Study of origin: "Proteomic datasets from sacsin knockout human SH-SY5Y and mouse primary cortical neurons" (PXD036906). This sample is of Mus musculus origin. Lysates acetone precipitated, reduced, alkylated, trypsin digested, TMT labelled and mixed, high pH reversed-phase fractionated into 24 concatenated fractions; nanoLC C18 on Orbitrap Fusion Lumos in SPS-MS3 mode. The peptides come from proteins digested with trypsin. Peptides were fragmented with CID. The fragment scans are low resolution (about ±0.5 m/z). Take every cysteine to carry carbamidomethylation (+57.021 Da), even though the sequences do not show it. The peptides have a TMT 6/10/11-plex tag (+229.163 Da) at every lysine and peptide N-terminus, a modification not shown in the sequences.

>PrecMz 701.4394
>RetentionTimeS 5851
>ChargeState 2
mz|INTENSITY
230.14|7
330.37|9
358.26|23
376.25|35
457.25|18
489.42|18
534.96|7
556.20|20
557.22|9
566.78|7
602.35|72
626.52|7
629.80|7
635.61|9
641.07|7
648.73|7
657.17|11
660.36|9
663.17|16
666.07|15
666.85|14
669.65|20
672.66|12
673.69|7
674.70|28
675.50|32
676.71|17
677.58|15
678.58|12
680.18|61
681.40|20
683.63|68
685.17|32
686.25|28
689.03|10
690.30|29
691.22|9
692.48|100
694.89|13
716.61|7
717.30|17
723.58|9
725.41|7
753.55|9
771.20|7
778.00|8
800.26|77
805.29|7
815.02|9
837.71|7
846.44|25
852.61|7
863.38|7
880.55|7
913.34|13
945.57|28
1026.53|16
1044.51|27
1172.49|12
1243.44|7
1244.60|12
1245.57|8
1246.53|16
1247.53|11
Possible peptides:
1. QVVEDLLK - secure, 99%
Chemical formula: C58[13C]8H114N12[15N]2O18; Theoretical neutral mass: 1400.8645 Da; Precursor mass error: -0.2 ppm; Intensity explained: 44%; Cleavages seen: 7 of 7; Neutral mass: 1400.864 Da; Order not shown by the fragments: none
Annotated peaks:
m/z 692.48: precursor-18(2+)
m/z 800.26: b5
m/z 602.35: y3
m/z 376.25: y1
m/z 685.17: b4
m/z 945.57: y6
m/z 1044.51: y7
m/z 846.44: y5
m/z 358.26: b1
m/z 556.20: b3
m/z 489.42: y2
m/z 457.25: b2
m/z 717.30: y4
m/z 1026.53: b7
m/z 913.34: b6
m/z 557.22: b3+i